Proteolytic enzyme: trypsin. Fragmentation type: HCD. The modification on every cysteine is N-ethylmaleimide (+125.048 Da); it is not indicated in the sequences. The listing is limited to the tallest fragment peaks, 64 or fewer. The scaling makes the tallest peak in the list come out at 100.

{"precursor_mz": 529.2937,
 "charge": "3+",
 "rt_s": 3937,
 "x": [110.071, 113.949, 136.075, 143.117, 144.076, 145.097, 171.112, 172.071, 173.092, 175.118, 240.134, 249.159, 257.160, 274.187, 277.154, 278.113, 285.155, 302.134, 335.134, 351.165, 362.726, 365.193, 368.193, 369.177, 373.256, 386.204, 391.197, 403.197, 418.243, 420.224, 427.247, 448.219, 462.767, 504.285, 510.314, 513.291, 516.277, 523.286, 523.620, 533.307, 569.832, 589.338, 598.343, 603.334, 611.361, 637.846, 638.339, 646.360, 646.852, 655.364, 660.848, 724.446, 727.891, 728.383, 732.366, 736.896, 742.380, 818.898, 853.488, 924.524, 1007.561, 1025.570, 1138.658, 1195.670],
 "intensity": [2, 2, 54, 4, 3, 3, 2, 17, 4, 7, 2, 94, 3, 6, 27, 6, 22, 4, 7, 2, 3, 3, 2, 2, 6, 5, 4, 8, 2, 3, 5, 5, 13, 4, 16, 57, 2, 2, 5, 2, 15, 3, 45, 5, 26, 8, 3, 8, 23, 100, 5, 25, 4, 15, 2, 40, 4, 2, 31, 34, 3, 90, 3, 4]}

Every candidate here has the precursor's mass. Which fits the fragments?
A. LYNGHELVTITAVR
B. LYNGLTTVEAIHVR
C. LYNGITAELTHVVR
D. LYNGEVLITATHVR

Result: C, LYNGITAELTHVVR. b and y ions that find a matching peak: 11 for A, 15 for B, 22 for C and 11 for D.

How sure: 0.99
Fragment assignments: 175.12: y(1), 274.19: y(2), 373.26: y(3), 510.31: y(4), 611.36: y(5), 724.45: y(6), 362.73: y(6) 2+, 853.49: y(7), 427.25: y(7) 2+, 924.52: y(8), 462.77: y(8) 2+, 1025.57: y(9), 513.29: y(9) 2+, 1138.66: y(10), 569.83: y(10) 2+, 1195.67: y(11), 598.34: y(11) 2+, 655.36: y(12) 2+, 736.90: y(13) 2+, 277.15: b(2), 391.20: b(3), 448.22: b(4), 257.16: y(2)-NH3, 418.24: y(7)-H2O 2+, 1007.56: y(9)-H2O, 504.29: y(9)-H2O 2+, 589.34: y(11)-H2O 2+, 646.36: y(12)-H2O 2+, 646.85: y(12)-NH3 2+, 727.89: y(13)-H2O 2+, 728.38: y(13)-NH3 2+, 249.16: a(2), 420.22: a(4), 523.29: precursor-H2O 3+, 523.62: precursor-NH3 3+, 143.12: internal-GI-CO, 144.08: internal-NG-CO, 145.10: internal-TA-CO, 171.11: internal-GI, 172.07: internal-NG, 173.09: internal-TA, 278.11: internal-YN, 285.16: internal-NGI, 302.13: internal-TAE, 335.13: internal-YNG, 386.20: internal-NGIT, 110.07: H immonium, 136.08: Y immonium